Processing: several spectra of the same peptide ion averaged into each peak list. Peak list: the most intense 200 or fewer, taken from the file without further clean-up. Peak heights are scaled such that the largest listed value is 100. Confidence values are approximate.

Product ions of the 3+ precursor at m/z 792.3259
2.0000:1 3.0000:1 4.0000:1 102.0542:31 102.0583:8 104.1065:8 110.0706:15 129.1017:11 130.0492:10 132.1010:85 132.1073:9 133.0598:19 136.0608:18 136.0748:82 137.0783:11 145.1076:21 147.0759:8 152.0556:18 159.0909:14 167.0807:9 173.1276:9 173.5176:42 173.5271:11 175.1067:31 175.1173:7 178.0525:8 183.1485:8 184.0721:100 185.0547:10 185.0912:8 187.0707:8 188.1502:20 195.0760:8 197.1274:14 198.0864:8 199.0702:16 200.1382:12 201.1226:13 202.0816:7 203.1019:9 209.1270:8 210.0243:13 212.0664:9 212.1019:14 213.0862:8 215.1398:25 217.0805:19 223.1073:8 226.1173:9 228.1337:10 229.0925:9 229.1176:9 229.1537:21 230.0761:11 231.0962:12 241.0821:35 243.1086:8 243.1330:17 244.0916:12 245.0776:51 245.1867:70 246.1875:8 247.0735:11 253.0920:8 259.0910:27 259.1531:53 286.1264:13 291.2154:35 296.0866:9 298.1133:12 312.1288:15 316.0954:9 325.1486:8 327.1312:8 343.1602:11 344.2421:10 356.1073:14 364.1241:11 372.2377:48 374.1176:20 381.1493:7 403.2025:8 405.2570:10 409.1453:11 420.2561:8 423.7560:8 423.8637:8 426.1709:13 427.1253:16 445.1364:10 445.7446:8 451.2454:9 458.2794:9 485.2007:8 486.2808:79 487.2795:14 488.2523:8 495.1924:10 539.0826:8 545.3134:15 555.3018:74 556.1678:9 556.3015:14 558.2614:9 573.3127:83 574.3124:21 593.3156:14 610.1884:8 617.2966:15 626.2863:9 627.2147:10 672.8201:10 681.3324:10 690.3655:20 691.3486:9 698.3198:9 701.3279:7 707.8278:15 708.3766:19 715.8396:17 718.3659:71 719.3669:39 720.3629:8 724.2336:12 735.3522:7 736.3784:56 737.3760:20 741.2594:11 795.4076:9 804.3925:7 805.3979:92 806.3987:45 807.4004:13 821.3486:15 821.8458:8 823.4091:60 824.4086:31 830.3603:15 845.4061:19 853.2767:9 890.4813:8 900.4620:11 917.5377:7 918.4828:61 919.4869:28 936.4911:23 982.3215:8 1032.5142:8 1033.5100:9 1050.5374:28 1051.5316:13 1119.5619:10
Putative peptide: [+144.1021]-NINSYSINS[+79.9663]NQS[+79.9663]MDEELL - 99%
Elemental formula: C89[13C]3H149N24[15N]O42P2S | Calculated mass: 2373.9559 Da | Intensity explained: 61% | Backbone bonds with an ion: 10 of 17 | Order not fixed by the main ion series: S9-E16
Fragment ions:
184.07: int. NS-H2O
805.40: b6-H2O
132.10: y1
573.31: b4
136.07: imm Y
486.28: b3
555.30: b4-H2O
718.37: b5-H2O
245.19: y2
918.48: b7-H2O
823.41: b6
736.38: b5
259.15: b1
245.08: int. DE
372.24: b2
806.40: b6-H2O isotope
719.37: b5-H2O isotope
241.08: int. EE-H2O
824.41: b6 isotope
102.05: imm E
1050.54: b8
919.49: b7-H2O isotope
259.09: int. EE
215.14: int. EL-CO
936.49: b7
574.31: b4 isotope
145.11: whole tag
374.12: int. DEE
737.38: b5 isotope
708.38: a5
217.08: int. DE-CO
243.13: int. EL
545.31: a4
556.30: b4-H2O isotope
487.28: b3 isotope
356.11: int. DEE-H2O
201.12: int. SI
1051.53: b8 isotope
807.40: b6-H2O 2nd isotope
200.14: int. IN-CO
231.10: int. EE-CO
247.07: int. MD
137.08: imm Y isotope
344.24: a2
1119.56: b9-H3PO4
228.13: int. IN
795.41: a6
1033.51: b8-NH3
173.13: int. SI-CO
720.36: b5-H2O 2nd isotope
243.11: int. NQ
246.19: y2 isotope
202.08: int. NS

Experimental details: The sample comes from Plasmodium falciparum. Dissociation method: HCD.